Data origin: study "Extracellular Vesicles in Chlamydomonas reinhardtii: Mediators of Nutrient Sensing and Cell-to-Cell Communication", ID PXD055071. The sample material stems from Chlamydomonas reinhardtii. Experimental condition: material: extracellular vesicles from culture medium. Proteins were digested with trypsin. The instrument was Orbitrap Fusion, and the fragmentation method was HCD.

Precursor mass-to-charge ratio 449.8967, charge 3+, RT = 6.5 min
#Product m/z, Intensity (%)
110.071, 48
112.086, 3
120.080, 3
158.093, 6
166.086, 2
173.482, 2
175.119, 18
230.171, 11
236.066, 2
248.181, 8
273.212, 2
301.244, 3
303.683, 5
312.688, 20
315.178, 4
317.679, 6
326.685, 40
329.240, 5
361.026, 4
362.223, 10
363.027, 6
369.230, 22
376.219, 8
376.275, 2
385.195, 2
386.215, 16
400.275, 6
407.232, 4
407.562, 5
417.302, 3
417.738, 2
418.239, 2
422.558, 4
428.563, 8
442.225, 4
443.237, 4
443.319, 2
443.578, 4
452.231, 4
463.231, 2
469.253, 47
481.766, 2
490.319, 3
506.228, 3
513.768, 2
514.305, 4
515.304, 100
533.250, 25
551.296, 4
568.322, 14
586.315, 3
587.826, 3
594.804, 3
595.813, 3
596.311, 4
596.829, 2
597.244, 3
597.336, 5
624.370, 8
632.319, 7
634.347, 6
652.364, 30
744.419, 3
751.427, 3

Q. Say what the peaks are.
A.
  110.071 imm H
  112.086 imm R-NH3
  158.093 y1-NH3+
  175.119 y1+
  230.171 whole tag
  301.244 a1+
  315.178 y3-CH4SO+
  317.679 b4-H2O++
  326.685 b4++
  329.240 b1+
  376.219 b5++
  386.215 y4-CH4SO+
  400.275 b2+
  428.563 precursor-CH4SO+++
  513.768 b8++
  515.304 b3+
  533.250 y5-CH4SO+
  597.244 y5+
  624.370 a4+
  632.319 y6-CH4SO+
  634.347 b4-H2O+
  652.364 b4+
  751.427 b5+

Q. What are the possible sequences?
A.
* (+229.16)-VADHVM(+15.99)AGM(+15.99)R (confident, 98%)

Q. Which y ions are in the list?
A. y1 and y5.

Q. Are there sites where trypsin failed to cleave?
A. None.